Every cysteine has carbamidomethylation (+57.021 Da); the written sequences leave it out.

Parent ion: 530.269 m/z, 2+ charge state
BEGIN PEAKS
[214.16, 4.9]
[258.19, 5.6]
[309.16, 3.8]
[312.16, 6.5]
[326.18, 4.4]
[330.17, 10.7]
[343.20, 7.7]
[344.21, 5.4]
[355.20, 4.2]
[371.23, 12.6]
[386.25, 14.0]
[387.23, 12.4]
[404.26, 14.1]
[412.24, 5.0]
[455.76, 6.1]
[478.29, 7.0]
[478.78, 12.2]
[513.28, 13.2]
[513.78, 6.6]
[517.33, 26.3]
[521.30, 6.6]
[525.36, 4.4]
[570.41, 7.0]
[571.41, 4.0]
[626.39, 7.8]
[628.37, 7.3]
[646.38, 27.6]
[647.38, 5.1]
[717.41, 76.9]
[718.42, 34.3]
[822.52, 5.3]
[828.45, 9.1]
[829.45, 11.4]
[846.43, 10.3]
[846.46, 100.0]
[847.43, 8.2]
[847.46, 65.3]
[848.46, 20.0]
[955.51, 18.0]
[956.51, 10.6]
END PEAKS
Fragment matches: {"404.26": "y3", "517.33": "y4", "646.38": "y5", "717.41": "y6", "846.46": "y7", "214.16": "b2", "343.20": "b3", "258.19": "y2-H2O", "828.45": "y7-H2O", "829.45": "y7-NH3", "326.18": "b3-NH3", "525.36": "b5-H2O", "386.25": "y3-H2O or a4", "521.30": "precursor-H2O++", "647.38": "y5 iso1", "718.42": "y6 iso1", "847.43": "y7 iso1"}
Best hit: NVEAELQEK - 99%
Mods: none
Matched intensity: 58%
Observed mass: 1058.523 Da
Order not shown by the fragments: N1-V2, Q7-K9

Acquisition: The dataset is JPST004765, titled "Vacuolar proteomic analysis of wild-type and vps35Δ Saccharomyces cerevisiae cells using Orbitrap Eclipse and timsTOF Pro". Organism: Saccharomyces cerevisiae. Sample details: strain: BY4741; material: isolated vacuoles; genotype: vps35 deletion; time: stationary phase. Cleavage enzyme: trypsin. Expect fragment mass errors of up to 0.5 m/z.